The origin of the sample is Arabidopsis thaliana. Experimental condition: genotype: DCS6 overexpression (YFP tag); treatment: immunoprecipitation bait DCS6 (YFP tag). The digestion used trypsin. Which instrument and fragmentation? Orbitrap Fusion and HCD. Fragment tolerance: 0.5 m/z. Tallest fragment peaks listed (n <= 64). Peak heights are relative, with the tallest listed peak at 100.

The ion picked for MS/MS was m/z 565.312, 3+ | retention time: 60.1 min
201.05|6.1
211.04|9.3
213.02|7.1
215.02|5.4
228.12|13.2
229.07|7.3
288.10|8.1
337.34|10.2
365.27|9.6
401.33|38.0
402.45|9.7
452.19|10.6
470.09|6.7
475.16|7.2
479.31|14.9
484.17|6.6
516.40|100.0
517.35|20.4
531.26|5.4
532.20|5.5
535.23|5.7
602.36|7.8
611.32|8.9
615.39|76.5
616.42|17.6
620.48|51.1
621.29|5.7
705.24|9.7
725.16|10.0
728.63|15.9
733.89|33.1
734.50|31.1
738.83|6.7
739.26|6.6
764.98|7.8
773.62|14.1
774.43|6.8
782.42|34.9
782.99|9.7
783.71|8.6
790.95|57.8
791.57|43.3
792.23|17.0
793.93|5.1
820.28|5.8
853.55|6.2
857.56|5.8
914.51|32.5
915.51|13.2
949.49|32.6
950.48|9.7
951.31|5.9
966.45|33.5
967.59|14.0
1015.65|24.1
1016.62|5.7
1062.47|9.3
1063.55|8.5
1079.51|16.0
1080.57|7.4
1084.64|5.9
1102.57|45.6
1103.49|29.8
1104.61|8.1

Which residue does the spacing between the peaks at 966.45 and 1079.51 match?
The gap is 113.06, which matches leucine or isoleucine (L/I), residue mass 113.08.

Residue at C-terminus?
Arginine, symbol R.

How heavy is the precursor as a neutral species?
Evaluating 3 × (m/z − 1.00728) gives 1692.914 Da.

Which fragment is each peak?
516.40	y4
615.39	y5
790.95	y15++
620.48	y11++
1102.57	y10
401.33	y3
966.45	b10
733.89	y14++
914.51	y8
1103.49	y10 13C
1015.65	y9
517.35	y4 13C
616.42	y5 13C
1079.51	b11
967.59	b10 13C
915.51	y8 13C
228.12	b2
705.24	y13++
402.45	y3 13C
211.04	b2-NH3
1062.47	b11-NH3
611.32	y11-H2O++
288.10	y2
1080.57	b11 13C
201.05	y3++
1084.64	y10-H2O
857.56	y7
1016.62	y9 13C
531.26	b11-H2O++

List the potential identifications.
LNGGLHSTGELVDLIR
Confidence: 0.99